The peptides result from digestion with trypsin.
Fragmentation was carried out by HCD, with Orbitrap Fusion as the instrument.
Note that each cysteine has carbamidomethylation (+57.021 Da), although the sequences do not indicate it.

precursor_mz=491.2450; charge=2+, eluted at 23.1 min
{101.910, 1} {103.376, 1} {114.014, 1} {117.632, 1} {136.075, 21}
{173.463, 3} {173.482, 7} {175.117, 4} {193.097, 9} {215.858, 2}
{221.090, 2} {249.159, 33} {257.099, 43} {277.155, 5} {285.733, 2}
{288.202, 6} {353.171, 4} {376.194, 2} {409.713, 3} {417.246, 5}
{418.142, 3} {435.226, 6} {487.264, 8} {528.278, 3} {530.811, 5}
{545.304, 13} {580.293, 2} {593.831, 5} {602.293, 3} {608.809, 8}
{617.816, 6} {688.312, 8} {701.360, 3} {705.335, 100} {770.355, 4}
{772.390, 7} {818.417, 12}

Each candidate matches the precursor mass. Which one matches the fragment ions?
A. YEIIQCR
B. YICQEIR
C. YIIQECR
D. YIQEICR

Chosen: B (YICQEIR). Matched b and y ions by option: 3 for A, 9 for B, 6 for C and 6 for D.

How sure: near certain
Annotated peaks:
y1	175.12
y2	288.20
y3	417.25
y4	545.30
y5	705.34
y5^2	353.17
y6	818.42
y6^2	409.71
b2	277.16
y4-NH3	528.28
y5-NH3	688.31
a2	249.16
internal-CQE	418.14
imm(Y)	136.08